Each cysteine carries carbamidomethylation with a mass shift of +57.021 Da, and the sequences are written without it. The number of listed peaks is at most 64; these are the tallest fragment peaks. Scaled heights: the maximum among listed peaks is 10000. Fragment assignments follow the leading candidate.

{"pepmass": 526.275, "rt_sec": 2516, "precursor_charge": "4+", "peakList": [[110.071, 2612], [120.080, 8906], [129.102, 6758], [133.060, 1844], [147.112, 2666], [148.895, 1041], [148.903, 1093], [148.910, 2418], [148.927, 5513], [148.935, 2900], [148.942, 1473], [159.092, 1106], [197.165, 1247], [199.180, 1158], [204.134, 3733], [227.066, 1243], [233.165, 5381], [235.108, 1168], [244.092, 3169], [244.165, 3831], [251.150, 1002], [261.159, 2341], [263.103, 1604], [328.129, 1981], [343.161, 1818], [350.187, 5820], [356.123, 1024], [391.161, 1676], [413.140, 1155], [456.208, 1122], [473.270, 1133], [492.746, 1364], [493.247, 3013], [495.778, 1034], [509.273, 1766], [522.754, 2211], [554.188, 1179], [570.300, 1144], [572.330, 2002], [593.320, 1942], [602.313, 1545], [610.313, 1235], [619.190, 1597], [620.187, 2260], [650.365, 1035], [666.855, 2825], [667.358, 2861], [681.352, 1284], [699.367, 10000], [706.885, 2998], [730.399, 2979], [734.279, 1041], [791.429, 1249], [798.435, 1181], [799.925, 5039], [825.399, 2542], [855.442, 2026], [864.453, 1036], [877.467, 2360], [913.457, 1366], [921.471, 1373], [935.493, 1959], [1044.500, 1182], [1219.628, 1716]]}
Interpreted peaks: y1 +K at 147.112; y2 +P at 244.165; y5 +GAT at 473.270; y6 +E at 602.313; y7 +P at 699.367; y7++ at 350.187; y8 +V at 798.435; y9 +H at 935.493; y11++ +HI at 593.320; y13++ +NI at 706.885; y14++ +W at 799.925; y16++ +DQ at 921.471; b2 +IF at 261.159; y1-H2O at 129.102; y7-H2O at 681.352; y15-NH3++ at 855.442; a2 at 233.165; FD-CO internal at 235.108; DQ internal at 244.092; IH internal at 251.150; FD internal at 263.103; FDQ internal at 391.161; PEGAT internal at 456.208; immonium H at 110.071; immonium F at 120.080; immonium W at 159.092
Peptide matches:
1. IFDQWNIHIHVPEGATPK (confident, 99%)
Modifications: none | Calculated mass: 2101.0745 Da | Organism: Prevotella intermedia | Order not shown by the fragments: I1-F2, D3-Q4, N6-I7, H8-I9, G14-T16
Another precursor seems to contribute: KILGGDIFSAHFLR/3 at m/z 525.30, with y4 at 572.330; y6 at 730.399; y7 at 877.467; y11 at 1219.628

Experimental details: The sample derives from Prevotella intermedia ATCC 25611 = DSM 20706. Recorded for this sample: strain: ATCC 25611. enzyme=trypsin. For these measurements the instrument was Orbitrap Fusion Lumos.